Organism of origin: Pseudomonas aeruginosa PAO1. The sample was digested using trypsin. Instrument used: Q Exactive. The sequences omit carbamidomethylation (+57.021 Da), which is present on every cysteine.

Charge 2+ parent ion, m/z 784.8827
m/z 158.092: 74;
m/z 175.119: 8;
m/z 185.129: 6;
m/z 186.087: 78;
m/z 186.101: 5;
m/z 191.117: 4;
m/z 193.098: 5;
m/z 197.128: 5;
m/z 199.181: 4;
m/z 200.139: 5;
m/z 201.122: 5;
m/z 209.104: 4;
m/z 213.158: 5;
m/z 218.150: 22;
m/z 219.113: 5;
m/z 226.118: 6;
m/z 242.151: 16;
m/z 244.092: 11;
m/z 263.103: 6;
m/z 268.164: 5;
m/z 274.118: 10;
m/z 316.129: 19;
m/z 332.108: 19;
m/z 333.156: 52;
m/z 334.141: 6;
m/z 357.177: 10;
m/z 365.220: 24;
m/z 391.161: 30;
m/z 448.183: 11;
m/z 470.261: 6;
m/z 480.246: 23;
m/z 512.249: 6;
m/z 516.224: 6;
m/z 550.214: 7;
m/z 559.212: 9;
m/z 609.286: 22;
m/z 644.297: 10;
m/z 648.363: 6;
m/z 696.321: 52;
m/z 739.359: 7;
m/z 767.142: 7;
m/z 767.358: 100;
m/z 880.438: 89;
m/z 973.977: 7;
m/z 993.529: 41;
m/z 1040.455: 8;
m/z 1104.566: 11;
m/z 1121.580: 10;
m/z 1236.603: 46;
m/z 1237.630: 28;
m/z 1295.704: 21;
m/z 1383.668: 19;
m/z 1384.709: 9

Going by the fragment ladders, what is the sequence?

Precursor at m/z 784.8827 and 2+, hence neutral mass 1567.751 Da.

y-ion ladder, read starting at the C-terminus, from H2O plus a proton (19.018):
y2 218.150: +199.132 = a gap consistent with A + K
y3 365.220: +147.070 = F
y4 480.246: +115.026 = D
y5 609.286: +129.040 = E
y6 696.321: +87.035 = S
y7 767.358: +71.037 = A
y8 880.438: +113.080 = L/I
y9 993.529: +113.091 = L/I
y10 1121.580: +128.051 = Q
y11 1236.603: +115.023 = D
y12 1383.668: +147.065 = F
Subtracting the last y ion from MH+: 185.09 = a gap consistent with A + N, or G + Q

Reading the b ions from the N-terminus, with a proton (1.007) as the start:
b2 186.087: +185.080 = a gap consistent with A + N, or G + Q
b3 333.156: +147.069 = F
b4 448.183: +115.027 = D

Combined: [gap 185.080]FDQLLASEDF[gap 199.132]. These steps give only the mass of each gap. Leu and Ile weigh the same, so both are written L.

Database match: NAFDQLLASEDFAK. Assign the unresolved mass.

The gap of 185.080 is NA, calculated 185.080.
The gap of 199.132 is AK, calculated 199.132.
Whole peptide: calculated 1567.752 Da, measured 1567.751.

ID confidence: 99%
Fragment matches: 767.358 (y7); 880.438 (y8); 186.087 (b2); 158.092 (a2); 333.156 (b3); 696.321 (y6); 1236.603 (y11); 993.529 (y9); 391.161 (int FDQ); 365.220 (y3); 480.246 (y4); 609.286 (y5); 218.150 (y2); 332.108 (int SED); 1383.668 (y12); 316.129 (b3-NH3); 242.151 (int QL); 448.183 (b4); 1104.566 (y10-NH3); 244.092 (int DQ); 357.177 (int DQL); 1121.580 (y10); 559.212 (b5-NH3); 263.103 (int FD); 470.261 (int DQLL); 185.129 (int LA); 334.141 (int AFD); 201.122 (y2-NH3); 219.113 (int AF); 200.139 (y2-H2O); 191.117 (int AF-CO)